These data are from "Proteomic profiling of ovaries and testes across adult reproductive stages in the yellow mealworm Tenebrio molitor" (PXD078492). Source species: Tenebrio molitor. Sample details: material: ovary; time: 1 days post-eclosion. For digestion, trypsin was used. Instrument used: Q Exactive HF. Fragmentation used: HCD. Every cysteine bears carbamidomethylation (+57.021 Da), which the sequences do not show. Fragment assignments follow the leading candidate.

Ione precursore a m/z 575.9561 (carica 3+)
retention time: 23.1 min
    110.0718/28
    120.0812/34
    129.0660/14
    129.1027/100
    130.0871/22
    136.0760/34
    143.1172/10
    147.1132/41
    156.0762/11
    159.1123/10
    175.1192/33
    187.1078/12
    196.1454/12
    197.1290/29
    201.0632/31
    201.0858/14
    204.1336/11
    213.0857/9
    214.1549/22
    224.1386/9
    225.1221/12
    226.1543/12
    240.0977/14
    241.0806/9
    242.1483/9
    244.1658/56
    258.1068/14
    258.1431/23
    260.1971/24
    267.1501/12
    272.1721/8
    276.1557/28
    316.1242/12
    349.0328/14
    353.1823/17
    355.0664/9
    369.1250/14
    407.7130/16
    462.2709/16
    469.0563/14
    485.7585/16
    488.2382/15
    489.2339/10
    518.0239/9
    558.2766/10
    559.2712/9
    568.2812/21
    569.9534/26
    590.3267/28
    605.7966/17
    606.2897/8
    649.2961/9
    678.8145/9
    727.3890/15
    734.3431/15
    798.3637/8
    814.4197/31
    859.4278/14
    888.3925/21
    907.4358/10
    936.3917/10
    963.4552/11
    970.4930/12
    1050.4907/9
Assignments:
ion	m/z
y1 +R	175.1192
y4 +SVT	462.2709
y5 +Q	590.3267
y6 +H	727.3890
y7 +S	814.4197
y7^2	407.7130
y9^2 +GV	485.7585
b2 +QL	242.1483
y11-17^2	605.7966
y13-17^2	734.3431
b2-18	224.1386
b2-17	225.1221
b3-17	353.1823
a2	214.1549
parent-18^3	569.9534
immonium H	110.0718
Interpretation: QLQEQEGVSHQSVTR, 99%
Modified residues: none
Chemical formula: C70H116N24O27
Calculated monoisotopic mass: 1724.8442 Da
Precursor error: +1.3 ppm
Intensity explained: 27%
Backbone bonds with an ion: 7 of 14
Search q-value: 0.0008
Protein: Myosin tail domain-containing protein (GEV33_012127, A0A8J6L999)
Species: Tenebrio molitor
Precursor neutral mass: 1724.846 Da
Order not fixed by the main ion series: Q1-L2, Q3-E6, G7-V8, S12-T14